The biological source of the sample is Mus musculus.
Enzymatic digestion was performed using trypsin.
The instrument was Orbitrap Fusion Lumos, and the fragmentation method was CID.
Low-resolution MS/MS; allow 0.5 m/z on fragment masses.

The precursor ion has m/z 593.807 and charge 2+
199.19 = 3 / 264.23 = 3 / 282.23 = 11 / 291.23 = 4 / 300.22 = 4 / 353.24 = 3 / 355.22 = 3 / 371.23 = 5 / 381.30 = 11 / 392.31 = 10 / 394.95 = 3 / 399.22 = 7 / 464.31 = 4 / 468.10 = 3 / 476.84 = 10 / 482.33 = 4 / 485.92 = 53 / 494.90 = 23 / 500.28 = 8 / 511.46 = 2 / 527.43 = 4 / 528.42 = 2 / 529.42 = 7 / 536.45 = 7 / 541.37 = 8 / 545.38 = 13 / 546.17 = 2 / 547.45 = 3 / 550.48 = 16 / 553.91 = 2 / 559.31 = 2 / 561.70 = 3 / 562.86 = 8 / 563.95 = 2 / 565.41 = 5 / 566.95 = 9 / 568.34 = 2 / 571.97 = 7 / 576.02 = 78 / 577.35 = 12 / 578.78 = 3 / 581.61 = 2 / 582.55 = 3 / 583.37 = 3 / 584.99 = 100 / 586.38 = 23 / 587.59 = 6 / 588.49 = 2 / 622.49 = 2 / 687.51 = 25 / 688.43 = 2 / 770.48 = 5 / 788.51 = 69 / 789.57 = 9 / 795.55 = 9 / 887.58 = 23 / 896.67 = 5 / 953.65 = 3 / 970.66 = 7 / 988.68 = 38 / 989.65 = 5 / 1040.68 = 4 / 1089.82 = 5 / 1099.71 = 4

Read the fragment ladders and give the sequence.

The precursor at m/z 593.807 with charge 2+ has a neutral mass of 1185.599 Da.

y-ion series, C-terminus onward, starting at 19.018 (water plus a proton):
y? 291.23: +272.21 = a gap that this step does not resolve
y? 392.31: +101.08 = T
y? 529.42: +137.11 = H
y? 586.38: +56.96 = G
y? 687.51: +101.13 = T
y? 788.51: +101.00 = T
y? 887.58: +99.07 = V
y? 988.68: +101.10 = T
Between the last y ion and the whole peptide (MH+): 197.93 = a mass that would fit P + T, or V + V

Stepping through the b ions from the N-terminus, beginning from a proton (1.007):
b2 199.19: +198.18 = a mass that would fit P + T, or V + V
b3 300.22: +101.03 = T
b? 795.55: +495.33 = a gap that this step does not resolve
b? 896.67: +101.12 = T
b? 953.65: +56.98 = G
b? 1040.68: +87.03 = S
From the last b ion to the whole peptide (MH+, less water): 127.92 = K/Q

So far the sequence reads <198.18>TVTTGHTGS(K/Q), with masses in place of the unread parts.

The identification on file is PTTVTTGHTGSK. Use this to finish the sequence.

PT weighs 198.100, for the gap of 198.18.
The whole peptide comes to 1185.599 Da, against 1185.599 measured.

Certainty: 99%
Peaks accounted for:
* 199.19 = b2
* 282.23 = b3-H2O
* 291.23 = y3
* 300.22 = b3
* 381.30 = b4-H2O
* 392.31 = y4
* 394.95 = y8^2+
* 482.33 = b5-H2O
* 485.92 = y10-H2O^2+
* 494.90 = y10^2+
* 511.46 = y5-H2O
* 529.42 = y5
* 545.38 = y11^2+
* 568.34 = y6-H2O
* 583.37 = b6-H2O
* 584.99 = precursor-H2O^2+
* 586.38 = y6
* 687.51 = y7
* 688.43 = y7 isotope
* 770.48 = y8-H2O
* 788.51 = y8
* 789.57 = y8 isotope
* 795.55 = b8
* 887.58 = y9
* 896.67 = b9
* 953.65 = b10
* 970.66 = y10-H2O
* 988.68 = y10
* 989.65 = y10 isotope
* 1040.68 = b11